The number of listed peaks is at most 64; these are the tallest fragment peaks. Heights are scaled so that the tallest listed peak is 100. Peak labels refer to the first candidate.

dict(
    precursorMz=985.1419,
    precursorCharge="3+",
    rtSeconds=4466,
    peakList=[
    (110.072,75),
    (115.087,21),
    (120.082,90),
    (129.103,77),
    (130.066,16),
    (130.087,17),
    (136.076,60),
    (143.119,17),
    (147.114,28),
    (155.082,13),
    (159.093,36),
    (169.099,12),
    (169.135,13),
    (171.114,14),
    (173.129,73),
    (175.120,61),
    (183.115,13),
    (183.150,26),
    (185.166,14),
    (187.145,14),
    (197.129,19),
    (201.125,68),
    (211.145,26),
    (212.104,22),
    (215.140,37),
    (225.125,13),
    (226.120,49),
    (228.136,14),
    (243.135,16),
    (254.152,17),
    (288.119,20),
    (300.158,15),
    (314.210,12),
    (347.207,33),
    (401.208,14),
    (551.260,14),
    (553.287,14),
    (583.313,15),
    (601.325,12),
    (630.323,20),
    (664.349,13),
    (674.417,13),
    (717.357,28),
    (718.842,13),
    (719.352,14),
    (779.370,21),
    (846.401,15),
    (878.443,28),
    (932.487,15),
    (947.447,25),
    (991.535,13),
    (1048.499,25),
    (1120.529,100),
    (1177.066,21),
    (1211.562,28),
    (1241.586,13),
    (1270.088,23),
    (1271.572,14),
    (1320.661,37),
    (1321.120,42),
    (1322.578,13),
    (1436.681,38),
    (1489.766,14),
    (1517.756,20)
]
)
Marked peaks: y1 +R = 175.120 | y3 +AT = 347.207 | y6 +PAD = 630.323 | y7 +S = 717.357 | y8 +E = 846.401 | y9 +T = 947.447 | y10 +T = 1048.499 | y11 +Y = 1211.562 | y13 +PQ = 1436.681 | y13²⁺ = 718.842 | y21²⁺ = 1120.529 | y22²⁺ +L = 1177.066 | y23²⁺ +E = 1241.586 | y24²⁺ +G = 1270.088 | b2 +SI = 201.125 | b3 +I = 314.210 | b6 +TGE = 601.325 | b15 = 1517.756 | y12-NH3 = 1322.578 | b2-H2O = 183.115 | b6-H2O = 583.313 | a2 = 173.129 | internal PA = 169.099 | internal LP-CO = 183.150 | internal IT-CO = 187.145 | internal IT-H2O = 197.129 | internal LP = 211.145 | internal IT = 215.140 | internal EL-H2O = 225.125 | internal PQ = 226.120 | internal EL = 243.135 | internal TGE = 288.119 | internal GEL = 300.158 | internal ITGE = 401.208 | Imm-Y = 136.076 | Imm-W = 159.093
Proposed peptides: {"SIITGELPAGWADALPQYTTESPADATR plus a sodium ion in place of a proton (+21.982 Da), site not determined": 0.90}

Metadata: Digestion protease: trypsin. Fragmentation: HCD.